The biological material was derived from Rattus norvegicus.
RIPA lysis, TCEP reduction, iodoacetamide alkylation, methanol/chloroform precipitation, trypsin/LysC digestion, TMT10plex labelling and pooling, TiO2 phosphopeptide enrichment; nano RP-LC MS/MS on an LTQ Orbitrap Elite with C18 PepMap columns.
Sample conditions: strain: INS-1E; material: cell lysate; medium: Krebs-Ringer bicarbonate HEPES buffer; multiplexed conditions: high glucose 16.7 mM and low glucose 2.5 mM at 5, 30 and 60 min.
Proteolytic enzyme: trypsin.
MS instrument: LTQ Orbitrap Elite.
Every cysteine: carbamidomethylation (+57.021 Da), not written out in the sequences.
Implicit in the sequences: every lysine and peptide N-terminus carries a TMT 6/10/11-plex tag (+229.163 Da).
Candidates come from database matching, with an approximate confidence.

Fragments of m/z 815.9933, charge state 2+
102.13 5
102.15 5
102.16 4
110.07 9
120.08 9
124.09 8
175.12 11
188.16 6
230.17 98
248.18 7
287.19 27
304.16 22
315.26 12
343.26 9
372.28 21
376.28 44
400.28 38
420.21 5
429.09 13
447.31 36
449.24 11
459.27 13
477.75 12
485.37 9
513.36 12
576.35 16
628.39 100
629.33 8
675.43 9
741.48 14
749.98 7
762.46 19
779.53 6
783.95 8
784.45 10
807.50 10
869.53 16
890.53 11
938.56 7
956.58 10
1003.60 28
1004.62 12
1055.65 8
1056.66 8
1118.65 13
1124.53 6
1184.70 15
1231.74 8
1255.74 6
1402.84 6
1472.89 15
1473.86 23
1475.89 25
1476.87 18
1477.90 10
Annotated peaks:
mz,ion
230.17,tag ion
287.19,b1
372.28,a2
376.28,y1
400.28,b2
447.31,y2
485.37,a3
513.36,b3
576.35,y3
628.39,b4
675.43,y4
741.48,b5
762.46,y5
869.53,b6
890.53,y6
938.56,b7-H2O
956.58,b7
1003.60,y7
1055.65,b8
1184.70,b9
Candidate: GILDIQSVEAK - 99%
Calculated monoisotopic mass: 1629.9707 Da; Precursor error: +0.8 ppm; Matched intensity: 60%; Bond coverage: 10 of 10; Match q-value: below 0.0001; Protein match: Small VCP/p97-interacting protein (Svip, P0C0A9); Position in protein: 40-50; Organism: Rattus norvegicus; Order taken from the database: none